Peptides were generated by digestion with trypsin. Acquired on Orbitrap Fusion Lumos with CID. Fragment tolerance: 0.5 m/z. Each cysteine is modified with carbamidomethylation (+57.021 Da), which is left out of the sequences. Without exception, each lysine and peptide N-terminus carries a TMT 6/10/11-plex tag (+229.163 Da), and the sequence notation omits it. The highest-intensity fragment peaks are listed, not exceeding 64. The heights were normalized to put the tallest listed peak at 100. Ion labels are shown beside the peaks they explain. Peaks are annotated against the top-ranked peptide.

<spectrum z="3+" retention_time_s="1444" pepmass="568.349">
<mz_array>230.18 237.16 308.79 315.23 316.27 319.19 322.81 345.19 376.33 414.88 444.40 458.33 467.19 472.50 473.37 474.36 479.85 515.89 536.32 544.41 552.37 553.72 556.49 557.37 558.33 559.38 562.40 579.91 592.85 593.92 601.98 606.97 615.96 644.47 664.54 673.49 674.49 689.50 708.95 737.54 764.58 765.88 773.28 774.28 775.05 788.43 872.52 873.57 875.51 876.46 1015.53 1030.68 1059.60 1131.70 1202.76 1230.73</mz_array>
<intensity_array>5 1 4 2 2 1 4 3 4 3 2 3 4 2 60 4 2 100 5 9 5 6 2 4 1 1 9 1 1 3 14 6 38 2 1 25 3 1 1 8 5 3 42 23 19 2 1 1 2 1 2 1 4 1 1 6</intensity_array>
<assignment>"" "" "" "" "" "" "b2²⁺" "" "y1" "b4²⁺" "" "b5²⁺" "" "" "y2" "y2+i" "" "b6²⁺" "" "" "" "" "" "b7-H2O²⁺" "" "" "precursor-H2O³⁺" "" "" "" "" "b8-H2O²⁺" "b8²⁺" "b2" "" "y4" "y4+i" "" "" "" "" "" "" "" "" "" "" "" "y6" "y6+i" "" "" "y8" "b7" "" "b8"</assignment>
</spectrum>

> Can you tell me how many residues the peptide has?
It has 10 residues.

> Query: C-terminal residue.
The residue is lysine (K).

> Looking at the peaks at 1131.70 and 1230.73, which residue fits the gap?
Gap 99.03: valine (V), residue mass 99.07.

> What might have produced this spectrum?
GKPSSDTVPK
Reliability: 0.99
Next best: none close

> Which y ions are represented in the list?
y1, y2, y4, y6 and y8.

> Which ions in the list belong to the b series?
b2, b4, b5, b6, b7 and b8.

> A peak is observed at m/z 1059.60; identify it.
Ion y8 is the peak at m/z 1059.60: the last 8 residues (PSSDTVPK), charge 1+.